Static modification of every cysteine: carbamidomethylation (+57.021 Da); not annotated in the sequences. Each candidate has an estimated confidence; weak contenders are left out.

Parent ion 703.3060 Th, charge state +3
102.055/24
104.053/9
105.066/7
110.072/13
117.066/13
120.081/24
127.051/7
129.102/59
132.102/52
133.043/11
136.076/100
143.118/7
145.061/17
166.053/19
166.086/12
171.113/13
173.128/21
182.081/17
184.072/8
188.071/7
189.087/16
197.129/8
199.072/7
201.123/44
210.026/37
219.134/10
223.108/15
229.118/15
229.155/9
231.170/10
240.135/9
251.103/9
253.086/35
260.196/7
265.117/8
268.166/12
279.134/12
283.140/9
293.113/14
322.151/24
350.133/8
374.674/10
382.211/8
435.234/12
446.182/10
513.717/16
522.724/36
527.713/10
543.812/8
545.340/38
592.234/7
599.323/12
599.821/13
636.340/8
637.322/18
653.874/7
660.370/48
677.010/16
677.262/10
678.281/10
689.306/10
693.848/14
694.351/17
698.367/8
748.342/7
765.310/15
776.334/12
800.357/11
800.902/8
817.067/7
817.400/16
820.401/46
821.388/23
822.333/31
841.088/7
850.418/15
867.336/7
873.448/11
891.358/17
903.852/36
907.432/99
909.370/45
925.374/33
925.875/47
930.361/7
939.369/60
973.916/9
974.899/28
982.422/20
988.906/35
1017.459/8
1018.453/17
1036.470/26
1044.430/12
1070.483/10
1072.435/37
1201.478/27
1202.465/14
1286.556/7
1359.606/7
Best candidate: GSGGERYDSYESCDSRAVL (confident)
Modifications: only the fixed ones; Share of listed intensity explained: 50%; Taxon: Homo sapiens; Observed mass: 2106.896 Da; Stretches of unproven order: G1-S2, G3-D8, S15-R16
Peaks accounted for:
ion	m/z
imm. E	102.055
a2	117.066
b2-H2O	127.051
y1	132.102
imm. C(cam)	133.043
imm. Y	136.076
AV-CO internal	143.118
b2	145.061
AV internal	171.113
b3-H2O	184.072
SY-CO internal	223.108
y2	231.170
SY internal	251.103
YE-CO internal	265.117
YE internal	293.113
b9-H2O^2	446.182
b10-H2O^2	527.713
y5	545.340
b11-H2O^2	592.234
y6	660.370
b7-H2O	689.306
y7	820.401
b8	822.333
b9-H2O	891.358
b16^2	903.852
y8	907.432
b9	909.370
b17-H2O^2	930.361
b17^2	939.369
y17-NH3^2	973.916
y17^2	982.422
b18^2	988.906
y9-H2O	1018.453
y9	1036.470
b10	1072.435
b11	1201.478
y11	1286.556

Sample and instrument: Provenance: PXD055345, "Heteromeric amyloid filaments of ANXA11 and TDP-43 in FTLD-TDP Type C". Source species: Homo sapiens. The sample: material: prefrontal cortex, sarkosyl-insoluble filament extract; clinical group: FTLD-TDP type C; extract: sarkosyl-insoluble, chymotrypsin digest; fraction: 1. Peptides were produced with chymotrypsin as the protease. Peptides were fragmented with HCD and the spectra were recorded on Q Exactive Plus.